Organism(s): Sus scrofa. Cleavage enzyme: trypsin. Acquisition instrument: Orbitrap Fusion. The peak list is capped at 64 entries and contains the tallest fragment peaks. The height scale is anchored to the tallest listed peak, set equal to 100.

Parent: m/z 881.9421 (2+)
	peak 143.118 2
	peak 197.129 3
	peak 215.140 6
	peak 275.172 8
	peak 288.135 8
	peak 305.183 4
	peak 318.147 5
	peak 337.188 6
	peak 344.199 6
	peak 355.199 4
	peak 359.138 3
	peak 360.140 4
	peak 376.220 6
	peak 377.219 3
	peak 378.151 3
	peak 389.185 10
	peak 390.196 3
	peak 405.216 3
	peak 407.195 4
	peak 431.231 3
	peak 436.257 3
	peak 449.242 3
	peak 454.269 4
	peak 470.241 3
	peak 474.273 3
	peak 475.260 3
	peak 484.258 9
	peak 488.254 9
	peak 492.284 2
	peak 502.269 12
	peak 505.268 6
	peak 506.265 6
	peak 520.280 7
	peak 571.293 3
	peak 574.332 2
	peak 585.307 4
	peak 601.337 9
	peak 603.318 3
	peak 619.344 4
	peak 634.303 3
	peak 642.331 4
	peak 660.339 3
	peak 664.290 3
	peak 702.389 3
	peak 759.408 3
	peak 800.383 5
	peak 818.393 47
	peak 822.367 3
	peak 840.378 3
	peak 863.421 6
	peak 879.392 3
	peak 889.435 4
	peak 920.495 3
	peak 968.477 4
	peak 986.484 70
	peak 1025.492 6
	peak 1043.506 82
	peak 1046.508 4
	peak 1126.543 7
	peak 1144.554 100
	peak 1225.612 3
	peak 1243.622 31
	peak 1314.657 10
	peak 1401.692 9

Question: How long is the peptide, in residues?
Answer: Residue count: 18.

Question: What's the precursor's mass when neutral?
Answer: The value is 1761.870 Da, the product of (m/z − 1.00728) and 2.

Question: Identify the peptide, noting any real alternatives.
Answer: LTFSAVTGPAPSEEAGTK [0.99]

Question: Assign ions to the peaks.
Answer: y12 = 1144.55, y11 = 1043.51, y10 = 986.48, y8 = 818.39, y13 = 1243.62, b5-H2O = 502.27, y14 = 1314.66, b6-H2O = 601.34, y15 = 1401.69, b5 = 520.28, y12-H2O = 1126.54, b2 = 215.14, y5 = 505.27, y11-H2O = 1025.49, b3-H2O = 344.20, y4 = 376.22, y8-H2O = 800.38, internal-VTGP = 355.20, internal-TFSA = 407.20, y10-H2O = 968.48, b6 = 619.34, y9 = 889.44, y3 = 305.18, b4 = 449.24, b4-H2O = 431.23, internal-FSAV = 405.22, b7-H2O = 702.39, b8-H2O = 759.41, y13-H2O = 1225.61, b2-H2O = 197.13, y6 = 634.30, a5 = 492.28

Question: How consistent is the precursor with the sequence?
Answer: Calc. m/z 881.9465, error -5.0 ppm.

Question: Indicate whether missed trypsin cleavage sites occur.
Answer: None present.

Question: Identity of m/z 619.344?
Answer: The identity of the m/z 619.344 peak is b6: the first 6 residues (LTFSAV), charge 1+.